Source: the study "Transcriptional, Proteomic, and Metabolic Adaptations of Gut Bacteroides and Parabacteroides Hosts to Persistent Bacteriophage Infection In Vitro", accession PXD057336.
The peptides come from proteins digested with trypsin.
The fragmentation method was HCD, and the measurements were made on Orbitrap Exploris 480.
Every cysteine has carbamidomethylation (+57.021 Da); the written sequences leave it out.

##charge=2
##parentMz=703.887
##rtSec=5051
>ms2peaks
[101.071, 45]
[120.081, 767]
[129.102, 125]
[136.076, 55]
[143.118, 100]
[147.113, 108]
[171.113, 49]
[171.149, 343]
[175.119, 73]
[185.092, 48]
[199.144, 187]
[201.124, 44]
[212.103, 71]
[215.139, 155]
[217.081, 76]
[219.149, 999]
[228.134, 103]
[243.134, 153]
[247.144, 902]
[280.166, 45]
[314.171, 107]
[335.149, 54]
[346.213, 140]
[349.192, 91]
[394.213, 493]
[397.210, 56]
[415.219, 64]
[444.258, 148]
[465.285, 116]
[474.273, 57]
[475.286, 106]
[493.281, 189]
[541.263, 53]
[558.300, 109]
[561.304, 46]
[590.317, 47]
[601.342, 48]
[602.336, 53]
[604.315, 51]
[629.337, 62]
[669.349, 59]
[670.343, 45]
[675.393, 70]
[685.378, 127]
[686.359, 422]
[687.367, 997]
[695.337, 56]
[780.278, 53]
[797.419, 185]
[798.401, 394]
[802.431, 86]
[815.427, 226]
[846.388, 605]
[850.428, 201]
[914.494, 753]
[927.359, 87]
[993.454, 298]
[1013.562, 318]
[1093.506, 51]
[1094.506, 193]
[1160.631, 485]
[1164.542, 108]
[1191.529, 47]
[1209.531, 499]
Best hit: FVFVVQPDNTLK - 99%
Mods: none
Elemental formula: C67H103N15O18
Calculated mass: 1405.7606 Da
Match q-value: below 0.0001
Interpreted peaks: {"imm(Q)": 101.071, "imm(F)": 120.081, "y1-H2O": 129.102, "y1": 147.113, "internal-VV-CO": 171.149, "internal-VV": 199.144, "internal-TL": 215.139, "a2": 219.149, "internal-VQ": 228.134, "b2": 247.144, "internal-VFV": 346.213, "b3": 394.213, "a4": 465.285, "internal-FVVQ": 474.273, "y4": 475.286, "b4": 493.281, "internal-PDNTL": 541.263, "y5": 590.317, "y6-NH3": 670.343, "y6": 687.367, "y7-H2O": 797.419, "y7-NH3": 798.401, "y7": 815.427, "y8": 914.494, "y9": 1013.562, "y10": 1160.631}